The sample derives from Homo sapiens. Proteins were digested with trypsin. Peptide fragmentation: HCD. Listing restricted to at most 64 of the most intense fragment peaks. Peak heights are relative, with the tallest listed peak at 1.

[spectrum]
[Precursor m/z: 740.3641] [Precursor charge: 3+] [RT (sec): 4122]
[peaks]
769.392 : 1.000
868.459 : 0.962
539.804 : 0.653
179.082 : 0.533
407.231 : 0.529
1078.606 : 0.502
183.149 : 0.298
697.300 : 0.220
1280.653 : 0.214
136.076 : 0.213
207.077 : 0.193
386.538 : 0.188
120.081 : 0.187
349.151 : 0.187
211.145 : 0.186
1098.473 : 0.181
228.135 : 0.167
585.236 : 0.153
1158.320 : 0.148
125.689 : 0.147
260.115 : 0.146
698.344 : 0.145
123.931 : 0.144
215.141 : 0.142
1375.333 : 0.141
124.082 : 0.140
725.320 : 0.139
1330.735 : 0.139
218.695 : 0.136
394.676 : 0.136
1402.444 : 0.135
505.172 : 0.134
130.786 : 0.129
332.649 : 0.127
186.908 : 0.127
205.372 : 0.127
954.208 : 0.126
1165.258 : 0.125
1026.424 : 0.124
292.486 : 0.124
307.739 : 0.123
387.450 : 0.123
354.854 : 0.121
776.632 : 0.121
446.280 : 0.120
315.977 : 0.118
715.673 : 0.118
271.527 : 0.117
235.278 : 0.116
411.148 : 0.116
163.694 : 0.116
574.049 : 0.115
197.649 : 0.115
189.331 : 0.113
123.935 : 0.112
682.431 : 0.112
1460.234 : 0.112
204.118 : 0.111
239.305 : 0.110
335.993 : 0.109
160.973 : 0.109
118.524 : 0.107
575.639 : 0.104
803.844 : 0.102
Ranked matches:
* (carb)-YGQSFALESDPIVAQYPYK [0.90]
Mods: carbamylation on the N-terminus; Elemental formula: C103H147N23O32; Precursor error: +5.5 ppm; Backbone bonds with an ion: 8 of 18; Source protein: Titin (TTN, Q8WZ42); Residues: 24330-24348; Observed mass: 2218.070 Da; Residues the ladder does not order: G2-A6, L7-E8, S9-D10, P11-I12, Q15-Y16, P17-K19
Labelled peaks:
120.081 → imm. F
136.076 → imm. Y
179.082 → a1
183.149 → internal PI-CO
204.118 → y3(2+)
207.077 → b1
211.145 → internal PI
407.231 → y3
539.804 → y9(2+)
697.300 → b6
698.344 → y5
769.392 → y6
868.459 → y7
1078.606 → y9
1280.653 → y11